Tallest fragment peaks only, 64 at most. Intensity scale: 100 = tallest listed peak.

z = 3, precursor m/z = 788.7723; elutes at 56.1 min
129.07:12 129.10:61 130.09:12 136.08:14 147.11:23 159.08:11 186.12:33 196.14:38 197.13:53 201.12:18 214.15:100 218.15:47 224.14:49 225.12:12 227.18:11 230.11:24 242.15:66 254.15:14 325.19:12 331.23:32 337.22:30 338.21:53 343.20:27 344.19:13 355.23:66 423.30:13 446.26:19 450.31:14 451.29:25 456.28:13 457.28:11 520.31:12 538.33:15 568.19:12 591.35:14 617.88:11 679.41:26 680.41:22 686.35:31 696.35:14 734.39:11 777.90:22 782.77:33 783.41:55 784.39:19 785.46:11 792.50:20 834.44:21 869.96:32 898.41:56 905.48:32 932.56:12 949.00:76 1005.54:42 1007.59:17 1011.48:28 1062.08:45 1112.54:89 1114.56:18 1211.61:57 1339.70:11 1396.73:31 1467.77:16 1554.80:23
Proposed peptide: QLLLSAALSAGKVTIDSSYDIAK
Match probability: 0.99
Also possible: none in contention
Share of listed intensity explained: 79%; Backbone bonds with an ion: 18 of 22; Protein: Chitinase-3-like protein 1 (CHI3L1, P36222); Organism: Homo sapiens; Precursor neutral mass: 2363.295 Da; Stretches of unproven order: Q1-L2, T14-I15, D16-S17, S18-Y19
Identified fragments:
- 129.07: internal AG
- 129.10: y1-H2O
- 130.09: y1-NH3
- 136.08: immonium Y
- 147.11: y1
- 159.08: internal SA
- 186.12: internal GK
- 201.12: y2-NH3
- 214.15: a2
- 218.15: y2
- 224.14: b2-H2O
- 225.12: b2-NH3
- 227.18: internal LL
- 230.11: internal SAA
- 242.15: b2
- 331.23: y3
- 337.22: b3-H2O
- 338.21: b3-NH3
- 343.20: internal LSAA
- 344.19: internal SAGK
- 355.23: b3
- 446.26: y4
- 450.31: b4-H2O
- 451.29: b4-NH3
- 538.33: b5-NH3
- 617.88: b13-H2O++
- 679.41: b7-H2O
- 696.35: y6
- 734.39: y14++
- 777.90: y15++
- 782.77: parent-H2O+++
- 792.50: b8-H2O
- 834.44: y16++
- 869.96: y17++
- 898.41: y8
- 905.48: y18++
- 949.00: y19++
- 1005.54: y20++
- 1007.59: b11-H2O
- 1062.08: y21++
- 1112.54: y10
- 1211.61: y11
- 1339.70: y12
- 1396.73: y13
- 1467.77: y14
- 1554.80: y15

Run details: Organism of origin: Homo sapiens. Peptides were produced with trypsin as the protease. Fragment ions were generated by HCD.